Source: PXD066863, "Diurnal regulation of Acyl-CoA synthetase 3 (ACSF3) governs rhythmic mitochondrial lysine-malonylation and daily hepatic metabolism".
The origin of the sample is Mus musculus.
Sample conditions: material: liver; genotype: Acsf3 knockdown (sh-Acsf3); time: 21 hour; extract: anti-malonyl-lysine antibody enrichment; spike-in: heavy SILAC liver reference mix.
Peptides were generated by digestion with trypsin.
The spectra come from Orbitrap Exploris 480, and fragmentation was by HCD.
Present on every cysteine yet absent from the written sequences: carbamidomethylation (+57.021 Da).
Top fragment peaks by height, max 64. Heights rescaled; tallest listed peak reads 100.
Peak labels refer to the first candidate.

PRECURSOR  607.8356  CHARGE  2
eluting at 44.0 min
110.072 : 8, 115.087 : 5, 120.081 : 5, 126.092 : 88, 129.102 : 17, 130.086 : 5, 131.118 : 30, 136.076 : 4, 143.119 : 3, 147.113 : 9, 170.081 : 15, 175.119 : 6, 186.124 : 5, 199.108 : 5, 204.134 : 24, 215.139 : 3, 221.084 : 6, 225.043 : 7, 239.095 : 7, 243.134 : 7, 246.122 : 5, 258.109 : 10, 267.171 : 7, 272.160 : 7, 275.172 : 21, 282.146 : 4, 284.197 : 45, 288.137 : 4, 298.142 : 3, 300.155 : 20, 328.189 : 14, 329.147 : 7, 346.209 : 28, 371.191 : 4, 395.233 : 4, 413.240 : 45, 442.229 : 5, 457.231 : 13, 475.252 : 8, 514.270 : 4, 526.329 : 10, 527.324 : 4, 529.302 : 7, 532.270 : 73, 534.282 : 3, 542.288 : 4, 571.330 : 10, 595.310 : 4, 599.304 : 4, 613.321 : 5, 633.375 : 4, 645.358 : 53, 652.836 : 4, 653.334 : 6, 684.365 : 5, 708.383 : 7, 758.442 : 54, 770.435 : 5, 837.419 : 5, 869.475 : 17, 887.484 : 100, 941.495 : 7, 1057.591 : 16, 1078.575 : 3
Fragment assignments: 147.113 = y1 +K; 204.134 = y2 +G; 275.172 = y3 +A; 346.209 = y4 +A; 475.252 = y5 +E; 532.270 = y6 +G; 645.358 = y7 +I; 758.442 = y8 +L; 887.484 = y9 +E; 328.189 = b2 +LK(mal); 457.231 = b3 +E; 129.102 = y1-H2O; 130.086 = y1-NH3; 186.124 = y2-H2O; 542.288 = y10-H2O 2+; 215.139 = EL-CO internal; 243.134 = EL internal; 258.109 = GEA internal; 282.146 = IGE-H2O internal; 284.197 = LIG internal; 300.155 = IGE internal; 329.147 = GEAA internal; 371.191 = IGEA internal; 413.240 = ELIG internal
Proposed peptide: LK(mal)ELIGEAAGK
Chance of being right: 0.99
Mods: malonylation on K2
Precursor error: +1.0 ppm
Share of listed intensity explained: 62%
Bonds covered: 9 of 10
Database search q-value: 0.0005
Source protein: Argininosuccinate lyase (Asl, Q91YI0)
Protein positions: 96-106
Neutral mass: 1213.657 Da